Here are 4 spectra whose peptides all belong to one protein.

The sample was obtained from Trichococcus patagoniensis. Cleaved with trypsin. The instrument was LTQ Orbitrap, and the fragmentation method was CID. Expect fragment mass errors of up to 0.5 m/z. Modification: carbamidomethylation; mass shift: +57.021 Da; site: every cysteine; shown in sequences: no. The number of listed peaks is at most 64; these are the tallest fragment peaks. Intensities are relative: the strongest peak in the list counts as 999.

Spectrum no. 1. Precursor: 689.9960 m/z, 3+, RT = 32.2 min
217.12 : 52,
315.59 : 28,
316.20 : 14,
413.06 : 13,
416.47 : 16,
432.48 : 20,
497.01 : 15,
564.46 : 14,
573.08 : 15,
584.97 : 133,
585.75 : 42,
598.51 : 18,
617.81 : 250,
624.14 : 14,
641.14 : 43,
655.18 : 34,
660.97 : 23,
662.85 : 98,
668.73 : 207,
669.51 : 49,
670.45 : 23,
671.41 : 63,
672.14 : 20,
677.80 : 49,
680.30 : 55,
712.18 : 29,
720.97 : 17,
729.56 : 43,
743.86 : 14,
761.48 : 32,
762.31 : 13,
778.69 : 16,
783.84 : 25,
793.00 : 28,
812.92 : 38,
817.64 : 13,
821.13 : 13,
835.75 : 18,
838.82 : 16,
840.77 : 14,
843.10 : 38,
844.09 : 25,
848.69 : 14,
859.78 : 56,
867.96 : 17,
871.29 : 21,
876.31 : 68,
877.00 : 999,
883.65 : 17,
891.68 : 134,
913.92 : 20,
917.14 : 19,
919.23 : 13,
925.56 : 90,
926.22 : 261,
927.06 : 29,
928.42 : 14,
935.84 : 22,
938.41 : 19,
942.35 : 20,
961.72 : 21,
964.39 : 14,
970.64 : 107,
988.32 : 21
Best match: SEVPVVDDYKFGFHDDAK, probability 99%
Peaks accounted for:
y15(2+)	877.00
b16(2+)	926.22
b16(3+)	617.81
b12(2+)	668.73
y15(3+) or y5	584.97
y11-H2O(2+)	662.85
b2	217.12
y12(2+)	729.56
b17(2+)	961.72
y11(2+)	672.14

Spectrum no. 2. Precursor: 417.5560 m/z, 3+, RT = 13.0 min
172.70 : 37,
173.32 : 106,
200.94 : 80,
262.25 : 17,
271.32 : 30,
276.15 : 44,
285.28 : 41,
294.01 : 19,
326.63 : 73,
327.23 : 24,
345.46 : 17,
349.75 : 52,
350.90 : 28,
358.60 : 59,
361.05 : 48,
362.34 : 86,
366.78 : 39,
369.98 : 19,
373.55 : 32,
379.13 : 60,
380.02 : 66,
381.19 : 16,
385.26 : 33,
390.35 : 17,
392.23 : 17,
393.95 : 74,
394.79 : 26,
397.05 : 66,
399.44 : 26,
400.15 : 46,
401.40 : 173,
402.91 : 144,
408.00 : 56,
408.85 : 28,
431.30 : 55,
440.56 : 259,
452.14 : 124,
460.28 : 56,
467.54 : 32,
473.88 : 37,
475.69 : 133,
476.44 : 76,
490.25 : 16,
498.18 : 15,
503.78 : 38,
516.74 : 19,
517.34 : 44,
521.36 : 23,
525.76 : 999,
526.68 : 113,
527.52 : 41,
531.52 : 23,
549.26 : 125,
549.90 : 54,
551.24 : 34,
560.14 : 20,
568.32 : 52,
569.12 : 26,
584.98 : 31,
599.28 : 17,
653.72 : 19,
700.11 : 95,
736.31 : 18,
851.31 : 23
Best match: SIAKDGGAVNYR, probability 99%
Peaks accounted for:
y10(2+)	525.76
y3	452.14
b8	700.11
b2	200.94
y4	551.24
y8	851.31

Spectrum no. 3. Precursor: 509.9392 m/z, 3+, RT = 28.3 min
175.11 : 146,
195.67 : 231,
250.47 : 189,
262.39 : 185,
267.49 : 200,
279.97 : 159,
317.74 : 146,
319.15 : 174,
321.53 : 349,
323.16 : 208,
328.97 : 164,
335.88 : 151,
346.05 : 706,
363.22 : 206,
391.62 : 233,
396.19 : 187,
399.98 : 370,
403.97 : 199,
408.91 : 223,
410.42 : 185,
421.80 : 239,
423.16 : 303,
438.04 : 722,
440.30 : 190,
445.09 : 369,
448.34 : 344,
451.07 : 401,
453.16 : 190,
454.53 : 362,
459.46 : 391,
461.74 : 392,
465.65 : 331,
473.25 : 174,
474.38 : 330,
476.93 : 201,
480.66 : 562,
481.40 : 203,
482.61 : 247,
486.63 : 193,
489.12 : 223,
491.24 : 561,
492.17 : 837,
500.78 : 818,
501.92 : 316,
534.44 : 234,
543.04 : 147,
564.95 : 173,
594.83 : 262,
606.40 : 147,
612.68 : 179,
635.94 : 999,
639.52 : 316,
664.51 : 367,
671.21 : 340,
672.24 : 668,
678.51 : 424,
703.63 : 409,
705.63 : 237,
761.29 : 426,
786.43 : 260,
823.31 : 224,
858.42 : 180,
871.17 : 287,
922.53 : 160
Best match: VTM[Oxidation]KYPSVFLNGR, probability 99%
Peaks accounted for:
b8(2+)	461.74
y4	459.46
y11(2+)	664.51
b5	639.52
y6	705.63
b8	922.53
y5	606.40
y1	175.11

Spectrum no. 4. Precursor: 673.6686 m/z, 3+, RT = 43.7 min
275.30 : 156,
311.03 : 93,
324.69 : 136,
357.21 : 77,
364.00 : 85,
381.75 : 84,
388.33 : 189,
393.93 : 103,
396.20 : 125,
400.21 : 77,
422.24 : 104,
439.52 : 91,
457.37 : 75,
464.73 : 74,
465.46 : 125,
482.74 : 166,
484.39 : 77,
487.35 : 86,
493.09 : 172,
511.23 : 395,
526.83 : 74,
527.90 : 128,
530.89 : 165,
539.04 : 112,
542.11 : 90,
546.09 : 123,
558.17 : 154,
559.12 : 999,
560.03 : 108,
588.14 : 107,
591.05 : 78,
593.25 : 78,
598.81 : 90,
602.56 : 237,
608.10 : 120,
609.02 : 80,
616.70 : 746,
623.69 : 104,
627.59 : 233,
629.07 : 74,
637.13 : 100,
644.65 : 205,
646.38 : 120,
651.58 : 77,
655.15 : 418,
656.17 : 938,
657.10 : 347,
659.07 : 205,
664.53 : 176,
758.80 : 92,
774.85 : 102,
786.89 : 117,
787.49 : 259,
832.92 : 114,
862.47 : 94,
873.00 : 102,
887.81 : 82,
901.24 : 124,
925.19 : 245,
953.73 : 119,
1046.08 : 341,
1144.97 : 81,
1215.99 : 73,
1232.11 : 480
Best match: AVALENATM[Oxidation]EWIDGNLGAK, probability 99%
Peaks accounted for:
y6	559.12
b11(2+)	616.70
y8	787.49
y17(2+)	925.19
y4	388.33
y3	275.30
b17(2+)	901.24
y15(2+)	832.92
y6+i	560.03
b16(2+)	873.00
y9(2+)	487.35

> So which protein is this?
Iron-regulated ABC transporter membrane component SufB (C8U37_11210, A0A2T5IIW4).

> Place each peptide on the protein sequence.
SEVPVVDDYKFGFHDDAK (2-19), AVALENATMEWIDGNLGAK (275-293), VTMKYPSVFLNGR (294-306), SIAKDGGAVNYR (345-356).

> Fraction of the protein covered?
Coverage 13% (62/464 residues).